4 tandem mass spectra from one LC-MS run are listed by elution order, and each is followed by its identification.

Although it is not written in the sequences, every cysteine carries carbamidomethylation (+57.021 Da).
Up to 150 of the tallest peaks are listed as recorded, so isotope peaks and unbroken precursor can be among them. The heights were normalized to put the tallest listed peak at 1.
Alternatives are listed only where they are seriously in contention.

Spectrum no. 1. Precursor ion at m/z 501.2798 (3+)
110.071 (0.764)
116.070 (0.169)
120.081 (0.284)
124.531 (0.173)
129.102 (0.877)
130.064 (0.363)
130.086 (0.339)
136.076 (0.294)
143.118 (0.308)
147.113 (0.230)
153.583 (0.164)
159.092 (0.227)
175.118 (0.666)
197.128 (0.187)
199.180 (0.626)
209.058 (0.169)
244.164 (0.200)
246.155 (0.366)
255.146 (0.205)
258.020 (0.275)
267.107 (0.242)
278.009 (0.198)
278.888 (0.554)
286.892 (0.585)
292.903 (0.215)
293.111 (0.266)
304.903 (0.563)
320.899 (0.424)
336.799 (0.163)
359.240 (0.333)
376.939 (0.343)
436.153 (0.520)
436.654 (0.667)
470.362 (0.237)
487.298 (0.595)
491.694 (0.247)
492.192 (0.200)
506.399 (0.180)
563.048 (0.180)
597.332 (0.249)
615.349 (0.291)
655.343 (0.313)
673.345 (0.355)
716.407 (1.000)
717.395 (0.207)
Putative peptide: KVEGASTITQQLAR
How sure: 99%
Mass error: -5.6 ppm | From protein: Penicillin-binding protein 1A (mrcA, A0A0K2GID9) | Taxon: Nitrospira moscoviensis
Peak annotations: y6 at 716.407, y1 at 175.118, y4 at 487.298, y2 at 246.155, b7 at 673.345, y3 at 359.240, b7-18 at 655.343, y5 at 615.349

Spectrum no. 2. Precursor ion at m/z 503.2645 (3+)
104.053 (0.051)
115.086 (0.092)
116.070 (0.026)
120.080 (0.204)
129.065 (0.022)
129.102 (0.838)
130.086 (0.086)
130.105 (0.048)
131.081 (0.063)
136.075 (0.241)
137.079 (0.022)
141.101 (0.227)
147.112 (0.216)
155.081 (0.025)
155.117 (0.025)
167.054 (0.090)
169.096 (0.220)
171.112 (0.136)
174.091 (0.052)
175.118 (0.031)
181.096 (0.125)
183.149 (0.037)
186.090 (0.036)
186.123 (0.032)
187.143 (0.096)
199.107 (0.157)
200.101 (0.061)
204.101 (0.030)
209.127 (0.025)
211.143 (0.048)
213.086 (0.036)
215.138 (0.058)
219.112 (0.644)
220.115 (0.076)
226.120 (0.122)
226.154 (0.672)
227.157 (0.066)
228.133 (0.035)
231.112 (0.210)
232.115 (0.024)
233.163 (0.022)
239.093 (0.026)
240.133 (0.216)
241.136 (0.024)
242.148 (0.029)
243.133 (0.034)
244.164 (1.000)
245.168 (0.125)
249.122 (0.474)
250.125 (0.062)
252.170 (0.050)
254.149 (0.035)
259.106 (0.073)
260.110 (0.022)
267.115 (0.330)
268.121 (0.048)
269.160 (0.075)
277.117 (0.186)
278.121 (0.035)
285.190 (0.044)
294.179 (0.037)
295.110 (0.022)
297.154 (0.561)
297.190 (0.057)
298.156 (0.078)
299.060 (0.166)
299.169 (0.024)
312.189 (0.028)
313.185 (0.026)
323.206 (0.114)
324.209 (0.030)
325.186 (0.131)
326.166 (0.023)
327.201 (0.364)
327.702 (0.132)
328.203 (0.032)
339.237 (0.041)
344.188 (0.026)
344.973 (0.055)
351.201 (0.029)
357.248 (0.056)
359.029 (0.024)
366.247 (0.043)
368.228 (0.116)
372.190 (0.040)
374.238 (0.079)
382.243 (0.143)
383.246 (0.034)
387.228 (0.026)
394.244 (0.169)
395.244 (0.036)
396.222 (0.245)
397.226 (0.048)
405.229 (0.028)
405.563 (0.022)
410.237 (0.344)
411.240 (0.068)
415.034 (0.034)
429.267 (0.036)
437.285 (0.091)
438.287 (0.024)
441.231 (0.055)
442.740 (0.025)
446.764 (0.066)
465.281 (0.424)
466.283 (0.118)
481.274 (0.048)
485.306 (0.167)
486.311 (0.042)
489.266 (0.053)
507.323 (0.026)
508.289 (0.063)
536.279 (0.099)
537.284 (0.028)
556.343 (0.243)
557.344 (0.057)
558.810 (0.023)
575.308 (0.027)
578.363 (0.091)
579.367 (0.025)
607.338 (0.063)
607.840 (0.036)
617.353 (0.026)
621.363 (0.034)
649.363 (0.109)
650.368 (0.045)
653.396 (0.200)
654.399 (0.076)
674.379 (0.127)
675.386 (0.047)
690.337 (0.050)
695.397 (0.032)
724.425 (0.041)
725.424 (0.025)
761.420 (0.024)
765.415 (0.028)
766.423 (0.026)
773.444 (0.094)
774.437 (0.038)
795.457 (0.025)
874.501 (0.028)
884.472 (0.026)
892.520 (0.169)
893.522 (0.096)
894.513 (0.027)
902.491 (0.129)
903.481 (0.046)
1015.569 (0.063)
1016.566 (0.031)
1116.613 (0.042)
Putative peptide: YMPTIEVGKDGGLK
How sure: 90%
Mass error: -2.3 ppm | From protein: Rhamnogalacturonan lyase domain-containing protein (NITMOv2_3655, A0A0K2GHF5) | Taxon: Nitrospira moscoviensis
Peak annotations: y1-18 at 129.102, a2 at 267.115, immonium Y at 136.075, y1 at 147.112, y9 at 902.491, y7 at 674.379, y8 at 773.444, y1-17 at 130.086, y4 at 374.238, y12^2+ at 607.338, y10^2+ at 508.289, y10 at 1015.569, y5 at 489.266, immonium M at 104.053, y1-18 iso1 at 130.105, a2 iso1 at 268.121, y7 iso1 at 675.386, y11 at 1116.613, y12^2+ iso1 at 607.840, y10 iso1 at 1016.566, y12^3+ at 405.229, y6 at 617.353, y9-18 at 884.472, y8^2+ at 387.228, y9-18^2+ at 442.740, y11^2+ at 558.810, immonium Y iso1 at 137.079, y12^3+ iso1 at 405.563, b2 at 295.110
Likely co-fragmented peptide: EFLPKPAAPAGAIPK, charge 3, m/z 502.96; its peaks: y2 at 244.164, b2 at 277.117, y3 at 357.248, y5 at 485.306, y6 at 556.343, y7 at 653.396, y8 at 724.425, y10 at 892.520

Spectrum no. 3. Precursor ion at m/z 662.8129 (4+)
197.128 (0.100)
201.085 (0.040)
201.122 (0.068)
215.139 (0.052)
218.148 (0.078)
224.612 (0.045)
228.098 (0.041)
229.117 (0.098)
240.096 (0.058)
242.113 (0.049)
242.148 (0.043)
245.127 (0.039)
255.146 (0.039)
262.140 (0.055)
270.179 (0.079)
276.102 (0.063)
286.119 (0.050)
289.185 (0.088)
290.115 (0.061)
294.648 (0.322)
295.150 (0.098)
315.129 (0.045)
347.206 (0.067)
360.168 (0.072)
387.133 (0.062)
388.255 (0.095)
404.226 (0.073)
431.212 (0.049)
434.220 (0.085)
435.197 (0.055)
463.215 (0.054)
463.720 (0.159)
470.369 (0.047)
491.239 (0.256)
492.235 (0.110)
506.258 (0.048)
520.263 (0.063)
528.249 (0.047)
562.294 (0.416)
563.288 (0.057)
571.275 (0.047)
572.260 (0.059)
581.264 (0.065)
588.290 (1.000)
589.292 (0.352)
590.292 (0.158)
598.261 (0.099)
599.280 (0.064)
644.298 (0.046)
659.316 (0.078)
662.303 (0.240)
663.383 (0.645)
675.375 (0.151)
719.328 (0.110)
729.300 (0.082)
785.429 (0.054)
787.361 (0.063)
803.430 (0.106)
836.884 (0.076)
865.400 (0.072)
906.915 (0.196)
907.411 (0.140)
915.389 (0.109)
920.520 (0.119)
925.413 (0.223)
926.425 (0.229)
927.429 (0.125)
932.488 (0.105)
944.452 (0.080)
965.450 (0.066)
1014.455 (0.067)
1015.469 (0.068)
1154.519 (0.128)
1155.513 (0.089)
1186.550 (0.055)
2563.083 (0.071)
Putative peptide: AAM[Oxidation]QQLPAEHHVEDVGTVMPGMAGR
How sure: 90%
Mass error: -3.0 ppm | From protein: 2-dehydropantoate 2-reductase (NITMOv2_2466, A0A0K2GDD7) | Taxon: Nitrospira moscoviensis
Peak annotations: y6 at 588.290, y6 iso1 at 589.292, y6^2+ at 294.648, y5 at 491.239, b17-18^2+ at 906.915, y6 iso2 at 590.292, b17-18^2+ iso1 at 907.411, y7 at 719.328, y6^2+ iso1 at 295.150, y4 at 434.220, b6 at 659.316, b15^2+ at 836.884, b16^2+ at 865.400, y7^2+ at 360.168, b18^2+ at 965.450, b14^2+ at 787.361, b3 at 290.115, PAEH internal at 435.197, MPG internal at 286.119
Likely co-fragmented peptide: TTTHSAPFTLEQIGTGTAR, charge 3, m/z 663.67; its peaks: y4 at 404.226, y6 at 562.294, b6 at 599.280, y7 at 675.375, y8 at 803.430

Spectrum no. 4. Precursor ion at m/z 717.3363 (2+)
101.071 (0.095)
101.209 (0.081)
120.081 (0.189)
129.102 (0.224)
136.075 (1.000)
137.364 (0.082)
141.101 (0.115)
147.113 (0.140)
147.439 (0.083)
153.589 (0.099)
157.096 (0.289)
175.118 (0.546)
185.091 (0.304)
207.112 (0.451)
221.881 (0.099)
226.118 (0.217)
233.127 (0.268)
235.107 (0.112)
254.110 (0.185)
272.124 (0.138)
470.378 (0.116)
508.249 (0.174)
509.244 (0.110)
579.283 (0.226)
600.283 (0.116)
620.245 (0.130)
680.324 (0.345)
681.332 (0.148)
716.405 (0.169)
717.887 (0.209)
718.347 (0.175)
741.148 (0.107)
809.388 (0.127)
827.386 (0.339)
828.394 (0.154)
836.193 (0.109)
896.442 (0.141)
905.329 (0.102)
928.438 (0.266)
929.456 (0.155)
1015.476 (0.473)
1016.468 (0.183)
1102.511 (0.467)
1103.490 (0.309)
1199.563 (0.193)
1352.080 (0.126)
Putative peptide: YAPSSTFTAAFDR
How sure: 99%
Mass error: -3.0 ppm | From protein: Phosphoenolpyruvate synthase (ppsA, A0A0K2G7D9) | Taxon: Nitrospira moscoviensis
Peak annotations: immonium Y at 136.075, y1 at 175.118, y9 at 1015.476, y10 at 1102.511, a2 at 207.112, y6 at 680.324, y7 at 827.386, PS internal at 185.091, PS-28 internal at 157.096, y8 at 928.438, y5 at 579.283, y11 at 1199.563, immonium F at 120.081, PSS-18 internal at 254.110, y4 at 508.249, y7 iso1 at 828.394, y6 iso1 at 681.332, PSS internal at 272.124, y7-18 at 809.388, y11^2+ at 600.283, b2 at 235.107

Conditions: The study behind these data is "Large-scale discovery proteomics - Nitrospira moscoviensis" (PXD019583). organism=Nitrospira moscoviensis. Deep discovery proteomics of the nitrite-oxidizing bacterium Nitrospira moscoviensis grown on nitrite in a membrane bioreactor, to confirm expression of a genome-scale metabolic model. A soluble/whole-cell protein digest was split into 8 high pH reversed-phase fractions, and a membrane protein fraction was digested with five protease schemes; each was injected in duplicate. The sample: run type: fraction series; strain: M-1; genome: NZ_CP011801.1; material: cells; medium: NOB mineral salts medium with nitrite; setting: membrane bioreactor, steady state; extract: soluble protein fraction, high pH reversed-phase fractionated; fraction: high pH fraction 5. Peptides were produced with trypsin as the protease. Analysis was carried out on Q Exactive.